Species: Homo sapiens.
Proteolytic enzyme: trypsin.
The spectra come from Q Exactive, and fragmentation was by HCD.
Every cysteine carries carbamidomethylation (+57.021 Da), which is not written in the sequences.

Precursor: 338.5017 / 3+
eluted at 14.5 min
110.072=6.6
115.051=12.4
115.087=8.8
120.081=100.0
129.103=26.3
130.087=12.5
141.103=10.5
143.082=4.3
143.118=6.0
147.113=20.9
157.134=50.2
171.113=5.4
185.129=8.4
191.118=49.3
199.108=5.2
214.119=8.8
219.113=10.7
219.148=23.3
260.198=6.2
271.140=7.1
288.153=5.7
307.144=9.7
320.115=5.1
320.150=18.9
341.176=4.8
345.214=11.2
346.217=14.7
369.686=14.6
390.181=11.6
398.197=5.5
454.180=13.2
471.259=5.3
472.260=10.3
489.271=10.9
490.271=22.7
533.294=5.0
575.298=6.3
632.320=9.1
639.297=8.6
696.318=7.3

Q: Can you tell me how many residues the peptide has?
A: 7 amino acid residues.

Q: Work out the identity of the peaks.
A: 147.113 y1; 307.144 y2; 454.180 y3; 696.318 y4; 398.197 y5 2+; 219.113 b2; 129.103 y1-H2O; 130.087 y1-NH3; 390.181 y3-CH4SO; 632.320 y4-CH4SO; 191.118 a2; 120.081 immonium F

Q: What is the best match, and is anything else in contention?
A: AFVK(gg)M(ox)CK, 99%